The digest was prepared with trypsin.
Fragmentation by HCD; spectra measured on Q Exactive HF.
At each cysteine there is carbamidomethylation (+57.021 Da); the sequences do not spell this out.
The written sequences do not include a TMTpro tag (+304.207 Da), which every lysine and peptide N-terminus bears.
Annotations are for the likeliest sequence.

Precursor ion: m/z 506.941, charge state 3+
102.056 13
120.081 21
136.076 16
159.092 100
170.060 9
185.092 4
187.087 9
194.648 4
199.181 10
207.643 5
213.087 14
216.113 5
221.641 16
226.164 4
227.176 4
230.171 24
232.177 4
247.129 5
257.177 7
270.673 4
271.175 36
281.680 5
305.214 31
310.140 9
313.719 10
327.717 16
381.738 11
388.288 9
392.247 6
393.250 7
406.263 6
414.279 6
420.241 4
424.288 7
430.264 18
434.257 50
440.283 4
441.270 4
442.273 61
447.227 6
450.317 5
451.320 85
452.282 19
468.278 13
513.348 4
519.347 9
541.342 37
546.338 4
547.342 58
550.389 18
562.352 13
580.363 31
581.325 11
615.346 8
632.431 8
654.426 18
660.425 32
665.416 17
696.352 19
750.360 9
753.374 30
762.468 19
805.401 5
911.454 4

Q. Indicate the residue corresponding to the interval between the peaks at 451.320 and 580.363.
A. Peak-to-peak difference 129.043; matches glutamate (E), residue mass 129.043.

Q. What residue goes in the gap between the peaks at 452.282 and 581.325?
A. Gap of 129.043 observed, consistent with residue mass 129.043 for glutamate (E).

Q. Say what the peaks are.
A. y1 +K 451.320 | y1^2 226.164 | y2 +E 580.363 | b1 +F 452.282 | b2 +E 581.325 | b3 +D 696.352 | b4 +G 753.374 | y2-H2O 562.352 | y2-H2O^2 281.680 | a1 424.288 | immonium E 102.056 | immonium F 120.081 | immonium W 159.092 | whole tag 305.214

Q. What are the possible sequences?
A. {"FEDGWEK": "98%"}

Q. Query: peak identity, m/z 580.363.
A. It is y2 at m/z 580.363: the last 2 residues (EK), charge 1+.